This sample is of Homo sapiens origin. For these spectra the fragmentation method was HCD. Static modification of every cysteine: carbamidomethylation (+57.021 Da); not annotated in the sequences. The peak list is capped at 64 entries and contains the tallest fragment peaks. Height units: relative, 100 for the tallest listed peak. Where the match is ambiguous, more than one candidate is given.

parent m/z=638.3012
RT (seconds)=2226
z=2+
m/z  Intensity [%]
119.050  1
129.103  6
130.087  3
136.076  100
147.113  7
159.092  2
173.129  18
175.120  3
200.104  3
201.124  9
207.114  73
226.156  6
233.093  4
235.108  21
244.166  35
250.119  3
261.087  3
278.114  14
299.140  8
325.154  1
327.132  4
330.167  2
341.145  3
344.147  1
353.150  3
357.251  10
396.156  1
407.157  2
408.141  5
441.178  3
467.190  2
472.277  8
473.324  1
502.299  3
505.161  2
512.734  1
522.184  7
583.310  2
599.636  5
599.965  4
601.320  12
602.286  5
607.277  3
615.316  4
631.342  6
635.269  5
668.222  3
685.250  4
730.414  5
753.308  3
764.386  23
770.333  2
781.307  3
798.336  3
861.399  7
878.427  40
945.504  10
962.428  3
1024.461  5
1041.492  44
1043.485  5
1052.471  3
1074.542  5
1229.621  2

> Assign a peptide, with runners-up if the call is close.
AYYNYEDLPK
How sure: 0.99

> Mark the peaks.
y1 (147.113), y2 (244.166), y3 (357.251), y4 (472.277), y5 (601.320), y6 (764.386), y7 (878.427), y8 (1041.492), b2 (235.108), y1-18 (129.103), y1-17 (130.087), y2-18 (226.156), y5-18 (583.310), y7-17 (861.399), y8-17 (1024.461), y8-17^2 (512.734), a2 (207.114), int. YN-28 (250.119), int. YN (278.114), int. YY-28 (299.140), int. YY (327.132), int. NYE (407.157), int. YED (408.141), int. YYN (441.178), int. NYED (522.184), imm Y (136.076)

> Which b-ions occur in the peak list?
b2.

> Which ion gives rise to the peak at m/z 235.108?
m/z 235.108 represents b2, namely the first 2 residues (AY), charge 1+.

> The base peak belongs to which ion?
The peak at m/z 136.076 is imm Y: the immonium ion of tyrosine.

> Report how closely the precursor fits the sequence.
The m/z should be 638.2982 in theory, so the error is +4.6 ppm.